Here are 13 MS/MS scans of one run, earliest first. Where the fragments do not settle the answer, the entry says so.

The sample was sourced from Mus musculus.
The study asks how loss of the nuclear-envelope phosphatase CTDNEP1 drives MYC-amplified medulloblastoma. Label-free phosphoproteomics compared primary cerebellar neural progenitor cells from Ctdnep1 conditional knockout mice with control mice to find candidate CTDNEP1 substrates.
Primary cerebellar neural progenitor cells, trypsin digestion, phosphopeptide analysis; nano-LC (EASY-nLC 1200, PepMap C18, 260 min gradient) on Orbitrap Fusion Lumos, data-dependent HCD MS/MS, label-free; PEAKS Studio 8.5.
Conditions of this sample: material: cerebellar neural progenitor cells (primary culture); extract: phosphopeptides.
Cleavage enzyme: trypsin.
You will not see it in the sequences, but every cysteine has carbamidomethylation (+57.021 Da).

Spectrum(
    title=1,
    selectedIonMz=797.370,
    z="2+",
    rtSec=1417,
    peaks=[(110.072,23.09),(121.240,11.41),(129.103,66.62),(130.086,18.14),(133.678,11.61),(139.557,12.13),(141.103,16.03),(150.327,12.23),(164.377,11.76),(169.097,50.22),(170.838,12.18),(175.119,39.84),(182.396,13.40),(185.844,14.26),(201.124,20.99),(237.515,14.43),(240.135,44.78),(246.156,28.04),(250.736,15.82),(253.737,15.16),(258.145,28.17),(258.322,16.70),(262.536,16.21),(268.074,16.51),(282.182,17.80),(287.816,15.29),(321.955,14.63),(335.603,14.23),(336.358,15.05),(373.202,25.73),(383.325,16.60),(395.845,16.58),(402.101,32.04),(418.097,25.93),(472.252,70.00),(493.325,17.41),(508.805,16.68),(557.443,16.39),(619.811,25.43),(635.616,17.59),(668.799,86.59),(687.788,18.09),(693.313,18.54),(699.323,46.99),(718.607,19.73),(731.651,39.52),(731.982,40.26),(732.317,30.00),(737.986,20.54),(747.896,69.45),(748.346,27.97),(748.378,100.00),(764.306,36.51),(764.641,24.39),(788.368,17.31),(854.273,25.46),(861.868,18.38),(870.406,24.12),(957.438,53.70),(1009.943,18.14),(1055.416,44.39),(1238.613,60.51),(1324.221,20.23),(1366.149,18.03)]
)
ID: KEPAISSQNS[Phospho]PEAR (prob. 85%)
Protein match: Transcription elongation factor A protein 1 (Tcea1, P10711); Observed mass: 1592.725 Da; Stretches of unproven order: K1-E2, P3-I5, S6-S10, P11-E12
Interpreted peaks: 175.119 y1; 240.135 b2-H2O; 246.156 y2; 258.145 b2; 282.182 internal PAI; 472.252 y4; 619.811 y12-H3PO4(2+); 668.799 y12(2+); 748.378 precursor-H3PO4(2+); 788.368 precursor-H2O(2+); 870.406 y8-H3PO4; 957.438 y9-H3PO4; 1055.416 y9; 1238.613 y12-H3PO4

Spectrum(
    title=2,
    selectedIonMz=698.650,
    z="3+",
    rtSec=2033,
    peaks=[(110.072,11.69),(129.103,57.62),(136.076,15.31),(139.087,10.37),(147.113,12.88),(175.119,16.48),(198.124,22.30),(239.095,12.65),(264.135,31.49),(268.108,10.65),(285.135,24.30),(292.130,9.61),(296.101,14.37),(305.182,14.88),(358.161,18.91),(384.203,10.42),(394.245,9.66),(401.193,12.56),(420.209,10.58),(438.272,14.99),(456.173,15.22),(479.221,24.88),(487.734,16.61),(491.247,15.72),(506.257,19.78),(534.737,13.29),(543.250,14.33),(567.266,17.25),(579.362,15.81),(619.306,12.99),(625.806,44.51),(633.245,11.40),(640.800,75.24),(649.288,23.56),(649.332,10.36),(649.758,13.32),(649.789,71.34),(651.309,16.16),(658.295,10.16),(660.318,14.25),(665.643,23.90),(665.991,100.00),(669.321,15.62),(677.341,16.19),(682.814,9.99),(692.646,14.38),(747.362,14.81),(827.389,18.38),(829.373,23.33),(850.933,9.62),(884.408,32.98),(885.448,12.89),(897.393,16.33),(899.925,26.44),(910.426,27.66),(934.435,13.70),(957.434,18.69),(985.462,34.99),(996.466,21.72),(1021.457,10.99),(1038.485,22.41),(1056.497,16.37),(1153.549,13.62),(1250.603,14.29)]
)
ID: KS[Phospho]PVGKS[Phospho]PPATGSAYGSSQK (prob. 99%)
Protein match: Thyroid hormone receptor-associated protein 3 (Thrap3, Q569Z6); Observed mass: 2092.928 Da; Stretches of unproven order: K1-S2, P3-K6, S13-A14, G16-Q19
Interpreted peaks: 129.103 y1-H2O; 136.076 immonium Y; 147.113 y1; 198.124 b2-H3PO4; 268.108 a2; 292.130 internal AYG; 296.101 b2; 394.245 b4-H3PO4; 506.257 y5; 579.362 b6-H3PO4; 625.806 y13(2+); 651.309 y6-H2O; 660.318 b6-NH3; 665.991 precursor-H3PO4(3+); 669.321 y6; 677.341 b6; 692.646 precursor-H2O(3+); 827.389 y8; 850.933 y18-H3PO4(2+); 884.408 y9; 899.925 y18(2+); 934.435 y19-H3PO4(2+); 985.462 y10; 1038.485 y11-H2O; 1056.497 y11; 1153.549 y12; 1250.603 y13

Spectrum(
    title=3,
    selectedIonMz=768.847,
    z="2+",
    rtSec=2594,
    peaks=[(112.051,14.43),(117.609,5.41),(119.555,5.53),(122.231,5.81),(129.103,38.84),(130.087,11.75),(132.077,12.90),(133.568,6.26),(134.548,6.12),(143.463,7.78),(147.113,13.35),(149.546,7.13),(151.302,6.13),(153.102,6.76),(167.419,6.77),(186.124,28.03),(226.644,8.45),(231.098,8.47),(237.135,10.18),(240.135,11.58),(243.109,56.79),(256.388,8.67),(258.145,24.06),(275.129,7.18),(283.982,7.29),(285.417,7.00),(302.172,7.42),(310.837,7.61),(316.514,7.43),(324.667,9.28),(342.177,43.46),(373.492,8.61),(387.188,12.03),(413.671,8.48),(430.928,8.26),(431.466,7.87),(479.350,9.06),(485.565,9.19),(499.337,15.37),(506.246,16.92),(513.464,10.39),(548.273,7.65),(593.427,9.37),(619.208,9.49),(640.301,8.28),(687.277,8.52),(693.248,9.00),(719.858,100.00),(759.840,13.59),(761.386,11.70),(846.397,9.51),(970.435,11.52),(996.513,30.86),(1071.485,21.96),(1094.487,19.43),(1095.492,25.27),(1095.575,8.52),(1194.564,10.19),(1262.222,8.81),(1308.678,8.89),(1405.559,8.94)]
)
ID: KGS[Phospho]ITEYTATEEK (prob. 98%)
Protein match: BCL2/adenovirus E1B 19 kDa protein-interacting protein 2 (Bnip2, O54940); Observed mass: 1535.679 Da; Stretches of unproven order: K1-G2, S3-I4, E6-A9, T10-E12
Interpreted peaks: 129.103 y1-H2O; 130.087 y1-NH3; 147.113 y1; 186.124 b2; 258.145 y2-H2O; 387.188 y3-H2O; 506.246 y4; 687.277 b12-NH3(2+); 719.858 precursor-H3PO4(2+); 759.840 precursor-H2O(2+); 761.386 b7-H3PO4; 970.435 y8; 1071.485 y9

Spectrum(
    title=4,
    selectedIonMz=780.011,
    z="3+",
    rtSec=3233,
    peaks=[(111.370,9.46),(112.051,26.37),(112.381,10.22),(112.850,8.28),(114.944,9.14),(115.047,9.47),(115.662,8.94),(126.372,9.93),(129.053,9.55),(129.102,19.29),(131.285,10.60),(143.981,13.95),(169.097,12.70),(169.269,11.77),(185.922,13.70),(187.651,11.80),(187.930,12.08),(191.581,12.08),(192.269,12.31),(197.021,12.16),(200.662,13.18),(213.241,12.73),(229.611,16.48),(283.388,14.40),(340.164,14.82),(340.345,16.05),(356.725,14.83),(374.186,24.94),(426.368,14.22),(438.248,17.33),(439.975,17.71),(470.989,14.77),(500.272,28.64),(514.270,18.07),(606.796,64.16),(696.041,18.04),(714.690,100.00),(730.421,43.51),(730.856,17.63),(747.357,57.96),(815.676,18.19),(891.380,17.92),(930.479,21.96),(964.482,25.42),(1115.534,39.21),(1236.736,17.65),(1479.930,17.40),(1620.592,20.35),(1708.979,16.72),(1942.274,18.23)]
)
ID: RPDAPAAS[Phospho]LS[Phospho]PPAAEPGHSGHR (prob. 60%)
Observed mass: 2337.011 Da
Interpreted peaks: 374.186 y7(2+); 606.796 y12(2+); 747.357 y7; 1115.534 y11

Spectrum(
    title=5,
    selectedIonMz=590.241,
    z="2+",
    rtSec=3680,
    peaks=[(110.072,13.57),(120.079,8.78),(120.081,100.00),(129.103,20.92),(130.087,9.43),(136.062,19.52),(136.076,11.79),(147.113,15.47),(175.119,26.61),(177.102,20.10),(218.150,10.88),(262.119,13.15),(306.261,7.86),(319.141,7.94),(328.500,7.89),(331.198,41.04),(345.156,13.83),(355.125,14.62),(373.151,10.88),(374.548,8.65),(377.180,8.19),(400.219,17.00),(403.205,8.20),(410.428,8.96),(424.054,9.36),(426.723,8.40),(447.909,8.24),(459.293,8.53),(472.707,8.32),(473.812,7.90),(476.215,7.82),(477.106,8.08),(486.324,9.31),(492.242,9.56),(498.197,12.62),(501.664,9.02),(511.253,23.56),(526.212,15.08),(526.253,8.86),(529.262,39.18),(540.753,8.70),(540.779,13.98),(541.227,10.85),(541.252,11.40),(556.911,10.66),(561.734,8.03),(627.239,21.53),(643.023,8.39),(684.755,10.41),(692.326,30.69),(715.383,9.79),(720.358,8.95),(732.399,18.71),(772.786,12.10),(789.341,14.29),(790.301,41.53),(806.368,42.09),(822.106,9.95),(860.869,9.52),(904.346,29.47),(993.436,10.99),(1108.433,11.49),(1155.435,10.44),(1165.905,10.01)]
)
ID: AGFNYES[Phospho]PSK (prob. 98%)
Protein match: Zinc finger transcription factor Trps1 (Trps1, Q925H1); Observed mass: 1178.467 Da; Stretches of unproven order: P8-S9
Interpreted peaks: 120.081 immonium F; 129.103 y1-H2O; 130.087 y1-NH3; 136.076 immonium Y; 147.113 y1; 262.119 internal FN; 319.141 internal GFN; 331.198 y3; 373.151 b4-NH3; 400.219 y4-H3PO4; 498.197 y4; 526.212 y8(2+); 529.262 y5-H3PO4; 541.252 precursor-H3PO4(2+); 627.239 y5; 692.326 y6-H3PO4; 790.301 y6; 806.368 y7-H3PO4; 904.346 y7; 1108.433 y9

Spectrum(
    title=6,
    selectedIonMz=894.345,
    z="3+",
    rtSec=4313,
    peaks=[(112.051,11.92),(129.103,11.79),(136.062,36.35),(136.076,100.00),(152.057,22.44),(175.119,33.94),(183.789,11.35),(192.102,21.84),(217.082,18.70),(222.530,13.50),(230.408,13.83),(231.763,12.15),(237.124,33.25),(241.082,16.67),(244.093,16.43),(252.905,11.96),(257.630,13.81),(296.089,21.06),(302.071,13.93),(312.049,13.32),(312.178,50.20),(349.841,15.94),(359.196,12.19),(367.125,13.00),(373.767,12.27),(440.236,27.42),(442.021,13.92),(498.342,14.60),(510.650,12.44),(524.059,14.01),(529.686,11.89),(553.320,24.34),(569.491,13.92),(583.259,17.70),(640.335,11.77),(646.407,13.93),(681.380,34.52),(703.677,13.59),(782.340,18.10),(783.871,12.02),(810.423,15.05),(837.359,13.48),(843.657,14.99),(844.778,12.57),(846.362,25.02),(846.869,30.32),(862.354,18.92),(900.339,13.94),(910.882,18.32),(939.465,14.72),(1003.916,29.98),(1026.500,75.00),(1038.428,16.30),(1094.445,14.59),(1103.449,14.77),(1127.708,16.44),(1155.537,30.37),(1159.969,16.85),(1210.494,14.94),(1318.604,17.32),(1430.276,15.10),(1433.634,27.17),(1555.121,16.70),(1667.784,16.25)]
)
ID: YTDQS[Phospho]GEEEEDYESEEQLQHR (prob. 98%)
Protein match: Ubiquinone biosynthesis protein COQ9, mitochondrial (Coq9, Q8K1Z0); Observed mass: 2680.013 Da; Stretches of unproven order: Y1-S5, G6-E7
Interpreted peaks: 136.076 immonium Y; 175.119 y1; 217.082 internal TD; 237.124 a2; 244.093 internal DQ; 312.178 y2; 440.236 y3; 553.320 y4; 681.380 y5; 810.423 y6; 837.359 y13-H2O(2+); 846.362 y13(2+); 846.869 y13(2+) isotope; 910.882 y14(2+); 939.465 y7; 1003.916 y16(2+); 1026.500 y8; 1038.428 y17-H3PO4(2+); 1155.537 y9; 1159.969 y19-H3PO4(2+); 1210.494 y20-H3PO4(2+); 1318.604 y10; 1433.634 y11

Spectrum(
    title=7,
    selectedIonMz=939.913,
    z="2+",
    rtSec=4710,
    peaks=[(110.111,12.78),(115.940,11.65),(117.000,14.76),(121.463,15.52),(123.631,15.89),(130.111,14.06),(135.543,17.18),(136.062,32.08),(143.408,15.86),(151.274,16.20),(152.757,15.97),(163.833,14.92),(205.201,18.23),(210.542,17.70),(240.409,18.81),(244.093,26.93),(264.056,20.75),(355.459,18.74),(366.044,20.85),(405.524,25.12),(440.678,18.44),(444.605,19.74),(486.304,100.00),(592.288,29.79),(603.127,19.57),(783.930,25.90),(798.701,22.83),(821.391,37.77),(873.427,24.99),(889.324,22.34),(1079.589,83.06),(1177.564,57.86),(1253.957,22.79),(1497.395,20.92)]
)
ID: ENEEAEPSTAPGT[Phospho]PTLR (prob. 90%)
Protein match: ATP-binding cassette sub-family C member 4 (Abcc4, E9Q236); Observed mass: 1877.811 Da; Stretches of unproven order: E1-N2, E3-E6, P7-A10, P11-T13, P14-R17
Interpreted peaks: 244.093 b2; 486.304 y4; 821.391 y7; 1079.589 y11-H3PO4; 1177.564 y11

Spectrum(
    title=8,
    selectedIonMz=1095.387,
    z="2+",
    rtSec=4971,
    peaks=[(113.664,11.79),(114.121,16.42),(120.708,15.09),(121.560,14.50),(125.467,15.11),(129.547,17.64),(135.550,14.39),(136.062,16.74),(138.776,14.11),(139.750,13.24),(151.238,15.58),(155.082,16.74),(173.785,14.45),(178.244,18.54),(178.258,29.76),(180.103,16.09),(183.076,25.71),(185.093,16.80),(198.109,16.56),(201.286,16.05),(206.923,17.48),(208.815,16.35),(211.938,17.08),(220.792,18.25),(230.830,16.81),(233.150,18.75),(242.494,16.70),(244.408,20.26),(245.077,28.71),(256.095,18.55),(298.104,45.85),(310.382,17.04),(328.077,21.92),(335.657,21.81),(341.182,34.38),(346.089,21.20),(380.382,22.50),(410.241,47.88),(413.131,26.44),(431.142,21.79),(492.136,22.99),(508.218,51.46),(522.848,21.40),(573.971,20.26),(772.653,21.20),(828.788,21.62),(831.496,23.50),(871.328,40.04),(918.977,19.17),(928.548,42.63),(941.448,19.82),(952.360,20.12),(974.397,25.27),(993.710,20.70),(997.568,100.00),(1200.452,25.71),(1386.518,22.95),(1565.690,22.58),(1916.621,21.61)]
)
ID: EADDDEEADDDVSEM[Oxidation]PS[Phospho]PK (prob. 90%)
Protein match: DNA (cytosine-5)-methyltransferase 1 (Dnmt1, P13864); Observed mass: 2188.759 Da; Stretches of unproven order: E1-D4, D5-E7, A8-D9, D10-V12, S13-M15, P16-K19
Interpreted peaks: 183.076 b2-H2O; 298.104 b3-H2O; 346.089 internal DDD; 410.241 y4-H3PO4; 413.131 b4-H2O; 431.142 b4; 508.218 y4; 871.328 y7; 1200.452 y10; 1386.518 y12

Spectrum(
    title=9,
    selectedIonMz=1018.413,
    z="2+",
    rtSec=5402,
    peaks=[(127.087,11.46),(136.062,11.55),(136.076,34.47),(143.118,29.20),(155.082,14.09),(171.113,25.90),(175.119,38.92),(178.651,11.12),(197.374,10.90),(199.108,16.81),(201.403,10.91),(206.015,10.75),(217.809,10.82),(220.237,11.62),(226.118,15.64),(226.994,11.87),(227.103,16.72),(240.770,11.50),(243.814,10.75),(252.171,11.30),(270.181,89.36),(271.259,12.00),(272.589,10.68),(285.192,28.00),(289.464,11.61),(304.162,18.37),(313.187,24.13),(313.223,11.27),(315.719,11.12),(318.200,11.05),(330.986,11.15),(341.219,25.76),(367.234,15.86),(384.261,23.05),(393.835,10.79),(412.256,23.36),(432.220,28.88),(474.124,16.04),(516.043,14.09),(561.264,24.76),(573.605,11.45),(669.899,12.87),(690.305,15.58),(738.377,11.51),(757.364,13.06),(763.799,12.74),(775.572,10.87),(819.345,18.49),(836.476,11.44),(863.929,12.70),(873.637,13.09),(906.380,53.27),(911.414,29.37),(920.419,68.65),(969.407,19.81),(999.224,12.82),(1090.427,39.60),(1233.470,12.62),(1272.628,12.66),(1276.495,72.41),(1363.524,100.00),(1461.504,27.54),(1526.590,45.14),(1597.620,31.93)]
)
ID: GLVAAYSGES[Phospho]DSEEEQER (prob. 98%)
Protein match: RNA-binding protein 10 (Rbm10, Q99KG3); Observed mass: 2034.811 Da; Stretches of unproven order: G1-L2, S7-D11
Interpreted peaks: 136.076 immonium Y; 143.118 a2; 171.113 b2; 175.119 y1; 252.171 b3-H2O; 270.181 b3; 304.162 y2; 313.223 a4; 341.219 b4; 384.261 a5; 412.256 b5; 432.220 y3; 561.264 y4; 690.305 y5; 763.799 y13-H3PO4(2+); 819.345 y6; 906.380 y7; 1090.427 y9-H3PO4; 1276.495 y11-H3PO4; 1363.524 y12-H3PO4; 1461.504 y12; 1526.590 y13-H3PO4; 1597.620 y14-H3PO4

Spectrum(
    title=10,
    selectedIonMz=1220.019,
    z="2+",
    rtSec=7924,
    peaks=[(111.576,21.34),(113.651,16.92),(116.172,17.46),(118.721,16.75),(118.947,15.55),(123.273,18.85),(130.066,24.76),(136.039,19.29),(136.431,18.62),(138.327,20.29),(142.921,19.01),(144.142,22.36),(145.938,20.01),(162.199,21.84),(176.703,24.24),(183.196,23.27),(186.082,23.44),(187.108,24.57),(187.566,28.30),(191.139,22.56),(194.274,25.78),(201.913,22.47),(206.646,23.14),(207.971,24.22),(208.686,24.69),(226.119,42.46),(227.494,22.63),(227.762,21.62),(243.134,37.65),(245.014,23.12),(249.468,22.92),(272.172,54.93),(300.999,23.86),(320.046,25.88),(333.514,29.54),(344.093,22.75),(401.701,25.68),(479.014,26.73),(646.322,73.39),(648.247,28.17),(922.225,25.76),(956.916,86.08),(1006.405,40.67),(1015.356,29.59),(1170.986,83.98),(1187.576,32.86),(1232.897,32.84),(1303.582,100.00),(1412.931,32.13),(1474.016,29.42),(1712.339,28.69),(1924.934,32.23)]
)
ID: SVLEPQAES[Phospho]DPEEGSSAPESWK (prob. 55%)
Observed mass: 2438.023 Da
Interpreted peaks: 187.108 b2; 646.322 y5; 956.916 y18-H3PO4(2+); 1303.582 y12

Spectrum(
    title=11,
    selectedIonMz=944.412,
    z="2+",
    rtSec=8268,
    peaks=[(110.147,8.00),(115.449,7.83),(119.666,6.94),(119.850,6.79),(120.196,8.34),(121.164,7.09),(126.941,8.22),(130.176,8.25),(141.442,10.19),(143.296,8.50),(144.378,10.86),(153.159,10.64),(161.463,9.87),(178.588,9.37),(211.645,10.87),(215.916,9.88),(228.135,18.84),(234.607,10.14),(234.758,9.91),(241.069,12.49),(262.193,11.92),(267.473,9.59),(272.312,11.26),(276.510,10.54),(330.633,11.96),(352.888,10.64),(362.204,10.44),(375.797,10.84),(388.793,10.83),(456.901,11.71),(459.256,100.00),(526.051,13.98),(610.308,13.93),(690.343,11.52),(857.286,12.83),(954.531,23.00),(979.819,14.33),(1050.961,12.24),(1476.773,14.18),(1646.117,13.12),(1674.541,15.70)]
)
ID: NLAT[Phospho]SADT[Phospho]PPSTIPGTGK (prob. 25%); alternatively NLATS[Phospho]ADT[Phospho]PPSTIPGTGK (prob. 25%); alternatively NLAT[Phospho]S[Phospho]ADTPPSTIPGTGK (prob. 10%)
Observed mass: 1886.809 Da
Interpreted peaks for the leading candidate: 228.135 b2; 362.204 y4; 459.256 y5; 954.531 y10

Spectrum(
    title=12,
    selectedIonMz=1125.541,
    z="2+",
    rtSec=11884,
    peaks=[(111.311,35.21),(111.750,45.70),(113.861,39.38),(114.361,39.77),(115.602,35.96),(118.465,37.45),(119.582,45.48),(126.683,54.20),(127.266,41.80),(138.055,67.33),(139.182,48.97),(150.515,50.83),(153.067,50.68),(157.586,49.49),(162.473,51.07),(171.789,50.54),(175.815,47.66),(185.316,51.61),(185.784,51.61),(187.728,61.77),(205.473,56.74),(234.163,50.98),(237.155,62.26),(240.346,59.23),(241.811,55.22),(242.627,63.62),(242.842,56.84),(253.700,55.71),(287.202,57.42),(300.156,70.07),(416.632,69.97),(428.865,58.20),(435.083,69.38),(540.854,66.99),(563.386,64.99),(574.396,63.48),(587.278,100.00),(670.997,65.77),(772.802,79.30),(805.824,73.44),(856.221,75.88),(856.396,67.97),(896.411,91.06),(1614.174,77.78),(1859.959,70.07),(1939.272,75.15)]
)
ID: T[Phospho]PTVPDLPGVLPSPPDGPEER (prob. 35%); alternatively TPTVPDLPGVLPS[Phospho]PPDGPEER (prob. 20%)
Observed mass: 2249.067 Da
Interpreted peaks for the leading candidate: 587.278 y5; 896.411 y8

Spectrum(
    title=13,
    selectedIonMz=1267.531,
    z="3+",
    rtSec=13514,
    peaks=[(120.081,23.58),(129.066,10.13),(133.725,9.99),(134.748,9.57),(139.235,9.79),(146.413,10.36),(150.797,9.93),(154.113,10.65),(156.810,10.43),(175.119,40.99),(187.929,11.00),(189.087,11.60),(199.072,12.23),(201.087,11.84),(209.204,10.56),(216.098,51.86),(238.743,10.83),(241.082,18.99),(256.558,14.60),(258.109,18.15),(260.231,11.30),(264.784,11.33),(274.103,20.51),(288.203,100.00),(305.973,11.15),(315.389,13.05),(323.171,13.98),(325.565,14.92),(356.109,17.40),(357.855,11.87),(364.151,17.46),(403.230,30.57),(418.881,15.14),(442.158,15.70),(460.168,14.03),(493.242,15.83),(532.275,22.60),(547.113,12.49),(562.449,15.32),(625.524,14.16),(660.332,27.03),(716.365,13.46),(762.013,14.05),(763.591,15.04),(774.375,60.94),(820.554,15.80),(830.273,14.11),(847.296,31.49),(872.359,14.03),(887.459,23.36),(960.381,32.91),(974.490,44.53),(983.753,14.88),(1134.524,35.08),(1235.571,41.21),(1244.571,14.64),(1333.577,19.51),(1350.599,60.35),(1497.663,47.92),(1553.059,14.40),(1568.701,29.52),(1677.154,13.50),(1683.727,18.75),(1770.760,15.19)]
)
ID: SQEDEEEISTS[Phospho]PGVSEFVSDAFDTCSLNQEDLR (prob. 70%); alternatively SQEDEEEIS[Phospho]TSPGVSEFVSDAFDTCSLNQEDLR (prob. 10%); alternatively SQEDEEEIST[Phospho]SPGVSEFVSDAFDTCSLNQEDLR (prob. 10%); alternatively SQEDEEEISTSPGVS[Phospho]EFVSDAFDTCSLNQEDLR (prob. 5%)
Protein match: Synapse-associated protein 1 (Syap1, Q9D5V6); Observed mass: 3799.571 Da
Interpreted peaks for the leading candidate: 120.081 immonium F; 175.119 y1; 189.087 internal ST; 199.072 b2-NH3; 216.098 b2; 258.109 internal QE; 274.103 internal SDA; 288.203 y2; 364.151 internal SEF; 403.230 y3; 442.158 b4-H2O; 460.168 b4; 532.275 y4; 660.332 y5; 774.375 y6; 830.273 b7-NH3; 847.296 b7; 887.459 y7; 960.381 b8; 974.490 y8; 1134.524 y9; 1235.571 y10; 1333.577 y11-NH3; 1350.599 y11; 1497.663 y12; 1568.701 y13; 1683.727 y14; 1770.760 y15